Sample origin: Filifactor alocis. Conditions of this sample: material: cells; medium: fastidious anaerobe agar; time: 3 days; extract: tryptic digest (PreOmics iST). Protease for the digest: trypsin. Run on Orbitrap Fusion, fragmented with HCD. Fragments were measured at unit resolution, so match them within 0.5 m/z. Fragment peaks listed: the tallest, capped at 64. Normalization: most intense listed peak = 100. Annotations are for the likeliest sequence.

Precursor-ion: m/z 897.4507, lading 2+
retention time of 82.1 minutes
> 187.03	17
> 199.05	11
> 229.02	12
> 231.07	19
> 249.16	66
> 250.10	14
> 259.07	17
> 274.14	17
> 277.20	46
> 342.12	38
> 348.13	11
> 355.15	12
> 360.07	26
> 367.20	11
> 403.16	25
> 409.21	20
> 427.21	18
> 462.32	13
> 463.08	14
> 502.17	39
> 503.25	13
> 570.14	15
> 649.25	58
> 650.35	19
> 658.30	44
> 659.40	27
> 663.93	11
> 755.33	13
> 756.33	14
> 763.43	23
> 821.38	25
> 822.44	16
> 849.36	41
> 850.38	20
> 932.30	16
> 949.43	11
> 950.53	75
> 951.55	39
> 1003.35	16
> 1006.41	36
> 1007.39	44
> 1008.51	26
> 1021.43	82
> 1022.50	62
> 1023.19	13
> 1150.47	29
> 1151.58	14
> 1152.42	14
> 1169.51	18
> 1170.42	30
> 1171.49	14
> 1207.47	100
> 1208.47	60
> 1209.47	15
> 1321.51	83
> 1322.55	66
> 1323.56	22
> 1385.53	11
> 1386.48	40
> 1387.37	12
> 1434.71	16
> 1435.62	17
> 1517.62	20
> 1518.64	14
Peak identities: 274.14 is y2 +RV; 403.16 is y3 +E; 502.17 is y4 +V; 649.25 is y5 +F; 849.36 is y7 +SL; 950.53 is y8 +T; 1021.43 is y9 +A; 1150.47 is y10 +E; 1207.47 is y11 +G; 1321.51 is y12 +N; 1434.71 is y13 +L; 259.07 is b2 +EE; 360.07 is b3 +T; 570.14 is b5-NH3; 755.33 is b7-H2O; 756.33 is b7-NH3; 231.07 is a2; 503.25 is y4 iso1; 650.35 is y5 iso1; 850.38 is y7 iso1; 951.55 is y8 iso1; 1022.50 is y9 iso1; 1151.58 is y10 iso1; 1208.47 is y11 iso1; 1322.55 is y12 iso1; 1435.62 is y13 iso1
Likeliest peptide: EETLNGEATSLFVERV
Est. probability: 0.99
Formula: C77H124N20O29; Calculated monoisotopic mass: 1792.8843 Da; Error: +1.4 ppm; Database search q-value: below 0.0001; From protein: Isoleucine--tRNA ligase (ileS, D6GTD4); Location: 1020-1035; Taxon: Filifactor alocis; Order not fixed by the main ion series: S10-L11, R15-V16